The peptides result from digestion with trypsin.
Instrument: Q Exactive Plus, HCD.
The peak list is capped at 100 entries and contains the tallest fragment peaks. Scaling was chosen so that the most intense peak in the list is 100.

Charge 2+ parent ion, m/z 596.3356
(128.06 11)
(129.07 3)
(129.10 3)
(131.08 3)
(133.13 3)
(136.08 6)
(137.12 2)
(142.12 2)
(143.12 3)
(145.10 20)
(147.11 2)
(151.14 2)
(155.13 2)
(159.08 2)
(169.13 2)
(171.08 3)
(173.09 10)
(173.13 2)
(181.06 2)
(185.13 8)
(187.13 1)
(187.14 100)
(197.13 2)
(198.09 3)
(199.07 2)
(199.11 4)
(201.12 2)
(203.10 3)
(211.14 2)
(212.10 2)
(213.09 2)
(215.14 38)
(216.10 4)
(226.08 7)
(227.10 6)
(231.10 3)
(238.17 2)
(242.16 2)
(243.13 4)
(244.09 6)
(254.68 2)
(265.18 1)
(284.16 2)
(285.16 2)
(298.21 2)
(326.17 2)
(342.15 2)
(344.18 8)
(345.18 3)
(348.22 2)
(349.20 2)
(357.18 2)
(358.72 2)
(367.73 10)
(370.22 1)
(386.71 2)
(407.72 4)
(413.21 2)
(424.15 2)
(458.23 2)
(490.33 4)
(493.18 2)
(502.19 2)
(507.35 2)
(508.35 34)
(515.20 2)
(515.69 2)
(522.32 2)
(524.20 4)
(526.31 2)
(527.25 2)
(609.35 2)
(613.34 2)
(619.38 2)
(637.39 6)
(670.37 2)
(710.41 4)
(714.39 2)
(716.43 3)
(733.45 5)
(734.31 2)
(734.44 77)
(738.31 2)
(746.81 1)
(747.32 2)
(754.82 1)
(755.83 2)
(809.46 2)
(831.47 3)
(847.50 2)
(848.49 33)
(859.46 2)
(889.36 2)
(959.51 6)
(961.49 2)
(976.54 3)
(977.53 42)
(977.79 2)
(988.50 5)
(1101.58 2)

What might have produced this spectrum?
TLENPEPLLR(+10), probability 0.99

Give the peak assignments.
185.13 → y1
187.14 → a2
197.13 → b2-H2O
199.11 → int. PE-CO
211.14 → int. PL
212.10 → int. NP
215.14 → b2
216.10 → int. EN-CO
226.08 → int. EN-H2O
227.10 → int. PE
243.13 → int. LE
244.09 → int. EN
298.21 → y2
326.17 → b3-H2O
344.18 → b3
357.18 → int. LEN
358.72 → y6-H2O 2+
367.73 → y6 2+
458.23 → b4
508.35 → y4
619.38 → y5-H2O
637.39 → y5
716.43 → y6-H2O
734.44 → y6
848.49 → y7
959.51 → y8-H2O
977.53 → y8